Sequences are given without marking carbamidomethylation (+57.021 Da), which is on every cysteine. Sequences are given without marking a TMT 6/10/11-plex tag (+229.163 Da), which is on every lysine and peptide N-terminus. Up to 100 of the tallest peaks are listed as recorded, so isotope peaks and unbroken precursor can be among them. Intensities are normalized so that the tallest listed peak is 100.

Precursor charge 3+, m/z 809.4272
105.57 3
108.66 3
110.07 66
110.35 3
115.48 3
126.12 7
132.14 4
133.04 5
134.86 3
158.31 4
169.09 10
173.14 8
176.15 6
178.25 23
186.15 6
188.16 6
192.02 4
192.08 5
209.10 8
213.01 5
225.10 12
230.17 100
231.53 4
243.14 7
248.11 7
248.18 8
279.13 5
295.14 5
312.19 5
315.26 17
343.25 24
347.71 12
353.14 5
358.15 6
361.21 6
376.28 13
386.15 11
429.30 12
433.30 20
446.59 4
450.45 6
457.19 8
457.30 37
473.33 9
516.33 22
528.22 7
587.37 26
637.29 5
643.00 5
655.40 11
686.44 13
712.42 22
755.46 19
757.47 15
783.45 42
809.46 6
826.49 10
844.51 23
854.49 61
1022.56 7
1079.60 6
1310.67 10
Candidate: LNPTGAAPAGCAAHSAVAM[Oxidation]GK
Reliability: 0.99
Alternative assignments: none found
Chemical formula: C97[13C]8H174N28[15N]2O31S2
Monoisotopic mass: 2425.2612 Da
Share of listed intensity explained: 74%
Backbone bonds with an ion: 10 of 20
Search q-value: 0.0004
Order not shown by the fragments: P3-T4, P8-G10, C11-A12, A13-M19
Annotation: 110.07 Imm-H, 126.12 reporter, 209.10 int. AH, 225.10 int. HS, 230.17 tag ion, 315.26 a1+, 343.25 b1+, 376.28 y1+, 386.15 int. PAGC, 429.30 a2+, 433.30 y2+, 457.19 int. PAGCA, 457.30 b2+, 516.33 y3-CH4SO+, 528.22 int. PAGCAA, 587.37 y4-CH4SO+, 655.40 b4+, 686.44 y5-CH4SO+, 712.42 b5+, 755.46 a6+, 757.47 y6-CH4SO+, 783.45 b6+, 826.49 a7+, 844.51 y7-CH4SO+, 854.49 b7+, 1079.60 b10+, 1310.67 b12+

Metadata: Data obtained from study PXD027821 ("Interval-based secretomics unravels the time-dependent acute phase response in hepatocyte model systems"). Source organism: Homo sapiens. Sample details: material: secretome (cell culture supernatant). For digestion, trypsin was used. MS/MS acquired on Q Exactive.